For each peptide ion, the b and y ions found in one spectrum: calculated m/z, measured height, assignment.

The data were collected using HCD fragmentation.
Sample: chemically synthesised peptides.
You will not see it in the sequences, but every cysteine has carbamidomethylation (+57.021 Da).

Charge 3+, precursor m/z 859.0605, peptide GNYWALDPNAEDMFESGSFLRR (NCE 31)
	172.072 9% "b2"
	175.119 5% "y1"
	335.135 8% "b3"
	521.214 3% "b4"
	592.251 3% "b5"
	615.308 9% "y10^2"
	672.822 3% "y11^2"
	705.336 2% "b6"
	772.862 1% "y13^2"
	822.458 1% "y7"
	829.883 1% "y14^2"
	878.410 100% "y15^2"
	935.923 14% "y16^2"
	992.465 18% "y17^2"
	1027.984 25% "y18^2"
	1121.023 11% "y19^2"
	1229.609 3% "y10"

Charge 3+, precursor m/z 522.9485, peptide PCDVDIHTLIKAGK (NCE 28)
	147.113 6% "y1"
	204.134 8% "y2"
	258.091 23% "b2"
	275.171 12% "y3"
	365.745 3% "y7^2"
	373.118 15% "b3"
	403.266 8% "y4"
	419.182 36% "b7^2"
	434.274 24% "y8^2"
	469.705 23% "b8^2"
	472.186 9% "b4"
	490.816 98% "y9^2"
	516.350 15% "y5"
	526.247 7% "b9^2"
	548.330 6% "y10^2"
	582.790 3% "b10^2"
	587.213 100% "b5"
	597.864 7% "y11^2"
	629.434 18% "y6"
	655.377 37% "y12^2"
	682.356 4% "b12^2"
	700.297 16% "b6"
	710.866 7% "b13^2"
	730.482 54% "y7"
	735.393 63% "y13^2"
	837.356 2% "b7"
	867.541 7% "y8"
	980.625 1% "y9"
	1051.488 1% "b9"
	1095.652 1% "y10"
	1164.572 2% "b10"

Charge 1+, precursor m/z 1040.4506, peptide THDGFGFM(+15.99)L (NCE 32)
	239.114 78% "b2"
	279.137 44% "y2"
	354.141 58% "b3"
	411.162 47% "b4"
	426.206 17% "y3"
	558.231 69% "b5"
	615.252 61% "b6"
	762.321 100% "b7"
	909.356 22% "b8"

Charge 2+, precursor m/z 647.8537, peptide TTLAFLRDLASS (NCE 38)
	106.050 25% "y1"
	193.082 65% "y2"
	203.103 89% "b2"
	264.119 3% "y3"
	316.187 22% "b3"
	377.203 1% "y4"
	387.224 13% "b4"
	402.242 1% "b7^2"
	459.756 2% "b8^2"
	490.264 1% "y9^2"
	534.292 2% "b5"
	647.376 1% "b6"
	648.331 26% "y6"
	761.415 38% "y7"
	908.484 81% "y8"
	918.504 34% "b8"
	979.521 100% "y9"
	1031.588 13% "b9"
	1092.605 59% "y10"
	1102.625 16% "b10"
	1189.658 1% "b11"
	1193.652 3% "y11"

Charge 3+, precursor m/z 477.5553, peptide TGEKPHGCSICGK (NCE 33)
	147.113 88% "y1"
	159.076 61% "b2"
	364.165 55% "y3"
	459.700 40% "y8^2"
	508.226 77% "y9^2"
	564.281 40% "y5"
	572.273 64% "y10^2"
	665.306 100% "y12^2"
	781.333 43% "y7"
	1015.445 29% "y9"

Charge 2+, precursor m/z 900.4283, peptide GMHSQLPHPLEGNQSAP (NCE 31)
	116.071 29% "y1"
	187.108 13% "y2"
	326.128 63% "b3"
	413.160 27% "b4"
	444.711 8% "b8^2"
	541.219 53% "b5"
	614.301 31% "b11^2"
	642.811 8% "b12^2"
	654.303 100% "b6"
	699.833 36% "b13^2"
	763.862 74% "b14^2"
	807.378 58% "b15^2"
	842.897 53% "b16^2"
	888.414 79% "b8"
	912.442 15% "y9"
	985.467 9% "b9"
	1098.551 20% "b10"
	1146.554 20% "y11"
	1227.594 24% "b11"
	1398.658 13% "b13"
	1474.729 13% "y14"

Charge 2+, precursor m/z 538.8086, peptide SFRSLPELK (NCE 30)
	147.113 32% "y1"
	235.108 1% "b2"
	260.197 44% "y2"
	296.166 1% "b5^2"
	344.692 8% "b6^2"
	389.239 1% "y3"
	391.209 3% "b3"
	409.214 6% "b7^2"
	465.756 2% "b8^2"
	478.241 2% "b4"
	486.292 9% "y4"
	591.325 18% "b5"
	686.408 3% "y6"
	688.378 2% "b6"
	817.420 100% "b7"
	842.509 1% "y7"
	930.504 31% "b8"

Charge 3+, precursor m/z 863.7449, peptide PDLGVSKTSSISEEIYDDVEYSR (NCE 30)
	175.119 17% "y1"
	213.087 40% "b2"
	262.151 6% "y2"
	326.171 15% "b3"
	327.166 7% "y5^2"
	383.193 8% "b4"
	425.214 17% "y3"
	482.261 22% "b5"
	554.257 21% "y4"
	651.333 13% "b13^2"
	653.325 30% "y5"
	697.388 7% "b7"
	715.854 29% "b14^2"
	768.352 32% "y6"
	883.379 57% "y7"
	972.500 7% "b10"
	1046.443 100% "y8"
	1085.584 11% "b11"
	1159.527 29% "y9"
	1288.569 17% "y10"
	1301.658 9% "b13"
	1430.701 11% "b14"
	1504.644 7% "y12"

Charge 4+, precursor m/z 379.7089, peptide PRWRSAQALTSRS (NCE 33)
	106.050 11% "y1"
	225.619 2% "y4^2"
	254.161 4% "b2"
	262.151 7% "y2"
	294.828 2% "b7^3"
	298.674 2% "b4^2"
	342.190 7% "b5^2"
	349.183 23% "y3"
	377.709 25% "b6^2"
	441.738 100% "b7^2"
	450.231 97% "y4"
	477.257 39% "b8^2"
	533.799 3% "b9^2"
	563.315 6% "y5"
	754.411 2% "b6"
	882.469 3% "b7"